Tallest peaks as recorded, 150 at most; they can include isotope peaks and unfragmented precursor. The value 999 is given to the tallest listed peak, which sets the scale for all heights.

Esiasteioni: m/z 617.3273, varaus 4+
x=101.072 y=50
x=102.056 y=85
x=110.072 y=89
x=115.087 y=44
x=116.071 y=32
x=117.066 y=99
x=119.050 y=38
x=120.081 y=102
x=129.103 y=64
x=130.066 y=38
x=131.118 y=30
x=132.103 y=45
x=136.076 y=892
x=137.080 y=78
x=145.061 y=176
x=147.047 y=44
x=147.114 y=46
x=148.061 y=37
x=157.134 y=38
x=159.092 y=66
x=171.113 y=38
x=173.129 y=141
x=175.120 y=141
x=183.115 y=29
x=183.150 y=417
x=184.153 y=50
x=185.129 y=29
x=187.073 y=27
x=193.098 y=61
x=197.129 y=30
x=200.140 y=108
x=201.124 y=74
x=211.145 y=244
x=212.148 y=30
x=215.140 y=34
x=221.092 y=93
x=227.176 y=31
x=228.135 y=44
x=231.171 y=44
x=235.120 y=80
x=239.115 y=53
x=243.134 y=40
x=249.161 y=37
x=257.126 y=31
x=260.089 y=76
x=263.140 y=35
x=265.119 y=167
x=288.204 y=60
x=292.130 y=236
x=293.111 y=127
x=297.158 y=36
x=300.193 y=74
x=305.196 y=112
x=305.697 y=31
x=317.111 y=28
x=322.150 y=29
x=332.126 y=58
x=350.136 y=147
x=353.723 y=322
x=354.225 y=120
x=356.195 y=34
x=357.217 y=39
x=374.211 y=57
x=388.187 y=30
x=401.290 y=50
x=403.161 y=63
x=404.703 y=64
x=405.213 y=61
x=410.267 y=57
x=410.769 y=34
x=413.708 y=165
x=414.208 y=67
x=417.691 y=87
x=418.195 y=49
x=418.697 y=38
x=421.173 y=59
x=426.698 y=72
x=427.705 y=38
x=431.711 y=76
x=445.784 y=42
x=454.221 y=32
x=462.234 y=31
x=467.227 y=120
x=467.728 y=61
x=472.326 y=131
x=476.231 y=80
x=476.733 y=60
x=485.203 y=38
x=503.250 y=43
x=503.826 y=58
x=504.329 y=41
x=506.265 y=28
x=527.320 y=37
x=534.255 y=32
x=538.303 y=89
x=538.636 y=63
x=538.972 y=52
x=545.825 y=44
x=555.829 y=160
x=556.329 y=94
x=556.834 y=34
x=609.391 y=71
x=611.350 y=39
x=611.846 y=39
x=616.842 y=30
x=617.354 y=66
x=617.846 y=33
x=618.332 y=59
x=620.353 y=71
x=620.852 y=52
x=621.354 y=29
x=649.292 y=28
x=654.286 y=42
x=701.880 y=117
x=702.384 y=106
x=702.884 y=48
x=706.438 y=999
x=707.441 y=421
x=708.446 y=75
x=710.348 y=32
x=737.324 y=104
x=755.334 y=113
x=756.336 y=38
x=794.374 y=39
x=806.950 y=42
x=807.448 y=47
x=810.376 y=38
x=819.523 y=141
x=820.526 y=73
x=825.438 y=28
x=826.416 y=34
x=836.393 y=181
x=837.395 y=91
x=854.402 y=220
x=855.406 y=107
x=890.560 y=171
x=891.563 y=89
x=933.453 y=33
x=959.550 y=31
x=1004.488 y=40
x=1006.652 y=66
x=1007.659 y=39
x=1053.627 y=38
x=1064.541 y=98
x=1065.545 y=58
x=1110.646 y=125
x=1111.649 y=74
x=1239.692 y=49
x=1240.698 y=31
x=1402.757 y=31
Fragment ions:
- 175.120: y1
- 288.204: y2
- 401.290: y3
- 472.326: y4
- 609.391: y5
- 305.196: y5^2
- 706.438: y6
- 353.723: y6^2
- 819.523: y7
- 410.267: y7^2
- 890.560: y8
- 445.784: y8^2
- 1053.627: y9
- 527.320: y9^2
- 1110.646: y10
- 555.829: y10^2
- 1239.692: y11
- 620.353: y11^2
- 1402.757: y12
- 701.880: y12^2
- 806.950: y14^2
- 538.303: y14^3
- 145.061: b2
- 260.089: b3
- 317.111: b4
- 654.286: b7
- 755.334: b8
- 854.402: b9
- 476.231: b10^2
- 1064.541: b11
- 737.324: b8-18
- 836.393: b9-18
- 933.453: b10-18
- 467.227: b10-18^2
- 117.066: a2
- 157.134: AL-28 internal
- 173.129: VT-28 internal
- 183.115: VT-18 internal
- 183.150: PI-28 internal
- 185.129: AL internal
- 187.073: EG internal
- 193.098: GY-28 internal
- 197.129: VP internal
- 201.124: VT internal
- 211.145: PI internal
- 221.092: GY internal
- 227.176: IL internal
- 235.120: PH internal
- 239.115: TH internal
- 292.130: GYA internal
- 332.126: YEG-18 internal
- 350.136: YEG internal
- 374.211: PIY internal
- 405.213: GYAL internal
- 421.173: EGYA internal
- 503.250: PIYE internal
- 102.056: Imm-E
- 110.072: Imm-H
- 136.076: Imm-Y
- 137.080: Imm-Y 13C
- 184.153: PI-28 internal 13C
- 212.148: PI internal 13C
- 305.697: y5^2 13C
- 354.225: y6^2 13C
- 410.769: y7^2 13C
- 467.728: b10-18^2 13C
- 476.733: b10^2 13C
- 538.636: y14^3 13C
- 538.972: y14^3 13C2
- 556.329: y10^2 13C
- 556.834: y10^2 13C2
- 620.852: y11^2 13C
- 621.354: y11^2 13C2
- 702.384: y12^2 13C
- 702.884: y12^2 13C2
- 707.441: y6 13C
- 708.446: y6 13C2
- 756.336: b8 13C
- 807.448: y14^2 13C
- 820.526: y7 13C
- 837.395: b9-18 13C
- 855.406: b9 13C
- 891.563: y8 13C
- 1065.545: b11 13C
- 1111.649: y10 13C
- 1240.698: y11 13C
Assignment: SGDGVTHTVPIYEGYALPHAILR (prob. 99%)
Elemental formula: C112H172N30O33; Precursor mass error: +4.0 ppm; Intensity explained: 75%; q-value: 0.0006

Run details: Species of origin: Homo sapiens. Sample conditions: strain: SK-MEL-103; material: cells; treatment: bait: FLAG-S-NRAS Q61R; extract: tandem affinity purification (anti-FLAG then S-protein). The enzyme used for digestion was trypsin. Recorded with HCD fragmentation (instrument: Q Exactive).